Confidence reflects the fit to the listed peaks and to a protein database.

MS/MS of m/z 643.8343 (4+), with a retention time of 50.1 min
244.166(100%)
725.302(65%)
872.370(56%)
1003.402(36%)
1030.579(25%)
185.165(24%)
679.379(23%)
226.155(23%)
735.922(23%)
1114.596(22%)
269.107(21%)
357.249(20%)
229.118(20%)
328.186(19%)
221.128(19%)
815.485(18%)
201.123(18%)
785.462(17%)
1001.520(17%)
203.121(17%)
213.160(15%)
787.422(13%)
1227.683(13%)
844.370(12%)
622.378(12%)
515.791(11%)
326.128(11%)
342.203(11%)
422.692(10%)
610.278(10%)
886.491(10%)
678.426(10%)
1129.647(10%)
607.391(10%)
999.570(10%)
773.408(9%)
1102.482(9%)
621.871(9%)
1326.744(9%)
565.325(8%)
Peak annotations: y2 +PK = 244.166, y3 +L = 357.249, y5 +HI = 607.391, y6 +A = 678.426, y7 +H = 815.485, y9 +SQ = 1030.579, y9(2+) = 515.791, y10 +V = 1129.647, y10(2+) = 565.325, y11(2+) +L = 621.871, y12(2+) +D = 679.379, y13(2+) +L = 735.922, y14(2+) +V = 785.462, b2 +MH = 269.107, b3 +G = 326.128, b6 +LGN = 610.278, b7 +D = 725.302, b8 +F = 872.370, b9 +M = 1003.402, b10 +V = 1102.482, y2-18 = 226.155, int. VL-28 = 185.165, int. LD-28 = 201.123, int. VL = 213.160, int. LD = 229.118, int. VLD = 328.186, int. LDL = 342.203, y11(2+) 13C = 622.378
Peptide: MHGLGNDFMVLDLVSQHAHILPK
Estimated confidence: 0.99
Modified residues: none
Molecular formula: C115H182N32O31S2
Theoretical neutral mass: 2571.3090 Da
Matched intensity: 80%
Bond coverage: 16 of 22
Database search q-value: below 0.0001
Order taken from the database: M1-H2, L4-N6, S15-Q16, H19-I20, P22-K23

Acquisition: Enzymatic digestion was performed using trypsin. Instrument: Q Exactive.